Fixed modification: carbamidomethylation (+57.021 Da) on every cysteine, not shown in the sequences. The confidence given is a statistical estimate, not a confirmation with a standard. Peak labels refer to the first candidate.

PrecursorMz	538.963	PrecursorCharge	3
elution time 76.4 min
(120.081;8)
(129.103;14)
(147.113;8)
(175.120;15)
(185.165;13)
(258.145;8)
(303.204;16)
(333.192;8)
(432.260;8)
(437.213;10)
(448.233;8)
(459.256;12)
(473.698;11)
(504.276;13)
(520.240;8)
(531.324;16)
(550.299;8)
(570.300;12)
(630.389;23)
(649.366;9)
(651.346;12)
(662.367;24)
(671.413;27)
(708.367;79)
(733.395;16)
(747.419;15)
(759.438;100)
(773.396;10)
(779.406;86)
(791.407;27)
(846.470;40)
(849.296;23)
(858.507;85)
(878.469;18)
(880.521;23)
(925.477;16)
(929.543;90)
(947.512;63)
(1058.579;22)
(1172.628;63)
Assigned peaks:
- y_1 +R, 175.120
- y_3 +EK, 432.260
- y_4 +V, 531.324
- y_5 +V, 630.389
- y_6 +E, 759.438
- y_7 +V, 858.507
- y_8 +A, 929.543
- y_9 +E, 1058.579
- y_10 +N, 1172.628
- y_11²⁺ +E, 651.346
- a_2, 185.165
- int EK, 258.145
Top hit: LVTENEAVEVVEKR - 99%
Mods: none | Backbone bonds with an ion: 10 of 13 | Neutral mass: 1613.867 Da | Stretches of unproven order: L1-T3, E12-K13

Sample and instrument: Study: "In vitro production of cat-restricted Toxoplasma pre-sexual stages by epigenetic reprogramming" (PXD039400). The study covers Homo sapiens and Toxoplasma gondii RH. Recorded for this sample: strain: RH AP2XII-1 mAID / AP2XI-2 mAID; material: infected human foreskin fibroblast cells; genotype: AP2XII-1 and AP2XI-2 conditional double knockdown (auxin-inducible degron); treatment: indole-3-acetic acid (AP2 depletion); time: 48 h; medium: DMEM with 10% fetal bovine serum. Proteins were digested with trypsin. Instrument = Q Exactive HF.